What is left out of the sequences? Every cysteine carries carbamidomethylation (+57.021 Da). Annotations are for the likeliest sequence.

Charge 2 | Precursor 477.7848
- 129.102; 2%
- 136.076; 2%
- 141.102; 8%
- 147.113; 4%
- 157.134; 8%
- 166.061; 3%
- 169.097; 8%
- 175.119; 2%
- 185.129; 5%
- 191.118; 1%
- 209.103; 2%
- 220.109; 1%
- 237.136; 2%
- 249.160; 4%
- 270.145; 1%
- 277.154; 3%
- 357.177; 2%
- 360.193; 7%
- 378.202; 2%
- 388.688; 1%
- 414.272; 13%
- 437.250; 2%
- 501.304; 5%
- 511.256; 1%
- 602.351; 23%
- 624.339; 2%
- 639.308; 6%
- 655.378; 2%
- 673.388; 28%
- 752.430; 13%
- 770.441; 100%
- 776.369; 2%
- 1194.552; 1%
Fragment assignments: 147.113 y1 +K, 414.272 y4 +PGL, 501.304 y5 +S, 602.351 y6 +T, 673.388 y7 +A, 770.441 y8 +P, 185.129 b2 +LA, 129.102 y1-H2O, 655.378 y7-H2O, 752.430 y8-H2O, 157.134 a2, 141.102 internal AP-CO, 169.097 internal AP, 270.145 internal PAT, 357.177 internal PATS, 511.256 internal PATSPG
Sequence: LAPATSPGLK
Confidence in the match: 0.99
Molecular formula: C43H75N11O13 | Theoretical neutral mass: 953.5546 Da | Precursor error: +0.5 ppm | Explained intensity: 84% | Cleavages seen: 6 of 9 | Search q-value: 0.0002 | From protein: Cyclin-T-like (LOC113504303, A0A7E5WQB7) | Protein positions: 726-735 | Species: Trichoplusia ni | Measured neutral mass: 953.555 Da

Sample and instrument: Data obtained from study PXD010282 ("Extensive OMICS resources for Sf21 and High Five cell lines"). Organisms in this study: Spodoptera frugiperda and Trichoplusia ni. The sample: strain: High Five; material: cells; extract: tryptic peptides, high pH reversed-phase prefractionated; method: MaxQuant Andromeda peak list, HCD FTMS. Protein digestion was performed with trypsin. Fragment peaks have been charge-reduced to 1+ wherever their charge could be determined.